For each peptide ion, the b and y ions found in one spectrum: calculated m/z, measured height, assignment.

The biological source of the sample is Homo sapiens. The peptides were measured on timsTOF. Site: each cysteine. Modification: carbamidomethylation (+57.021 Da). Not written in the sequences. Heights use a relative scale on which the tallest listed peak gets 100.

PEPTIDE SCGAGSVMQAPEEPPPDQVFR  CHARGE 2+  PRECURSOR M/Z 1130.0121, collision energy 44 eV
322.1874 38 y2
376.1285 80 b4
433.1500 53 b5
878.3495 100 b9
949.3866 74 b10
955.4996 34 y8
1175.4819 39 b12
1310.6376 56 y11
1381.6747 53 y12

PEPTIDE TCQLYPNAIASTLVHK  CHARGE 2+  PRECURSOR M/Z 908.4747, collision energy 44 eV
390.1442 63 b3
503.2282 55 b4
666.2916 85 b5
684.4039 53 y6
755.4410 57 y7
877.3873 50 b7
948.4244 25 b8
1150.6578 100 y11
1313.7212 33 y12
1426.8053 47 y13

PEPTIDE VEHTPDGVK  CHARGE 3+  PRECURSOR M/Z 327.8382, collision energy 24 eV
303.2027 58 y3
366.1772 61 b3
377.1981 100 y7++
418.2296 48 y4
467.2249 44 b4
515.2824 43 y5
564.2776 60 b5
616.3301 27 y6
736.3260 51 b7

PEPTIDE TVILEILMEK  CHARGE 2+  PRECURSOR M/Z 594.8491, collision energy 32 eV
201.1234 57 b2
276.1554 66 y2
314.2074 94 b3
407.1959 50 y3
427.2915 25 b4
520.2800 100 y4
556.3341 97 b5
633.3640 50 y5
762.4066 53 y6
782.5022 75 b7
875.4907 92 y7
913.5427 43 b8
988.5747 70 y8
1087.6432 67 y9

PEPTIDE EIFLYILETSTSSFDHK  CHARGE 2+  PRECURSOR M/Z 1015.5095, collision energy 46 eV
243.1339 41 b2
390.2024 100 b3
399.1987 15 y3
503.2864 38 b4
546.2671 20 y4
633.2991 47 y5
666.3497 69 b5
720.3311 30 y6
779.4338 49 b6
821.3788 17 y7
892.5179 21 b7
908.4108 20 y8
1009.4585 52 y9
1021.5605 11 b8
1122.6082 16 b9
1138.5011 26 y10
1251.5852 17 y11
1364.6692 22 y12
1527.7325 20 y13

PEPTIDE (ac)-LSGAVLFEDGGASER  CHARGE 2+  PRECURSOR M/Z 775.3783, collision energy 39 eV
243.1339 18 b2
300.1554 22 b3
371.1925 100 b4
470.2609 32 b5
583.3450 27 b6
691.3005 10 y7
967.4116 19 y9
974.4829 14 b9
1179.5641 10 y11
1250.6012 9 y12
1307.6227 13 y13

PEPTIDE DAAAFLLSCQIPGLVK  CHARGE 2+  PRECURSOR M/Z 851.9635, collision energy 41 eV
246.1812 17 y2
258.1085 28 b3
329.1456 43 b4
416.2867 19 y4
476.2140 37 b5
513.3395 100 y5
589.2980 47 b6
626.4236 24 y6
702.3821 16 b7
754.4822 15 y7
789.4141 18 b8
914.5128 38 y8
949.4448 14 b9
1001.5448 57 y9
1077.5034 13 b10
1114.6289 22 y10
1190.5874 14 b11
1227.7130 7 y11
1374.7814 12 y12
1445.8185 16 y13

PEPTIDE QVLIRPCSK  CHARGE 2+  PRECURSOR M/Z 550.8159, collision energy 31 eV
228.1343 14 b2
234.1448 4 y2
341.2183 3 b3
394.1755 5 y3
454.3024 4 b4
491.2282 25 y4
610.4035 7 b5
647.3293 24 y5
707.4563 2 b6
760.4134 56 y6
867.4869 6 b7
873.4975 100 y7
954.5189 3 b8
972.5659 5 y8

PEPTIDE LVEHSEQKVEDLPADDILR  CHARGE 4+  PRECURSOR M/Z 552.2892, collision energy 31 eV
288.2030 44 y2
400.2191 65 y7++
401.2871 70 y3
479.2613 16 b4
516.3140 65 y4
525.7825 76 b9++
590.3038 46 b10++
631.3409 39 y5
647.8173 100 b11++
692.3776 46 y12++
702.3781 88 y6
704.3594 53 b12++
788.4043 31 b14++
799.4308 46 y7
823.3945 49 b7
845.9178 49 b15++
951.4894 35 b8
1156.5845 63 y10
1179.6005 54 b10
1294.6273 30 b11

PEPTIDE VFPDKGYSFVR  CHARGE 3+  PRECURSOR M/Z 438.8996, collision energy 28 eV
428.7374 97 y7++
486.2509 100 y8++
508.2878 83 y4
534.7773 95 y9++
608.3115 84 y10++
644.3402 56 b6
671.3511 42 y5
728.3726 71 y6
856.4676 48 y7
971.4945 44 y8

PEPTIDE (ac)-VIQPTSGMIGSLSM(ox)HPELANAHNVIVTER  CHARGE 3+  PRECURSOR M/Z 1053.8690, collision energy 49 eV
484.2696 100 y8++
519.7881 86 y9++
612.3282 35 y11++
725.3828 53 b7
967.5320 54 y8
1038.5691 40 y9
1152.6119 30 y10